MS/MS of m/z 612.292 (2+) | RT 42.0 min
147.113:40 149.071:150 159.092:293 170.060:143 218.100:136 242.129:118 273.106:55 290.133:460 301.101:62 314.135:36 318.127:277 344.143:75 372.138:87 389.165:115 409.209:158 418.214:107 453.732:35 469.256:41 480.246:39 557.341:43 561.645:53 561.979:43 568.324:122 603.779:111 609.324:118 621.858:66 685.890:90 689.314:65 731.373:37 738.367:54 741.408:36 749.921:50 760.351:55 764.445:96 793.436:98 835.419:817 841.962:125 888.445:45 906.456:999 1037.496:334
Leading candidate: WMAPESIFDK [confident]
Modified residues: none | Explained intensity: 69% | Backbone bonds with an ion: 7 of 9 | Observed mass: 1222.569 Da
Peak identities: 147.113: y1, 159.092: imm(W), 290.133: a2, 314.135: int PES, 318.127: b2, 389.165: b3, 409.209: y3, 418.214: y7(2+), 453.732: y8(2+), 603.779: precursor-NH3(2+), 609.324: y5, 689.314: int PESIFD, 738.367: y6, 835.419: y7, 888.445: y8-H2O, 906.456: y8, 1037.496: y9

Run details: Species listed for the study: Homo sapiens and Mus musculus. Sample details: genotype: JMJD5 catalytically dead mutant. Proteins were cut into peptides with trypsin. Instrument: Orbitrap Fusion Lumos; fragmentation: HCD.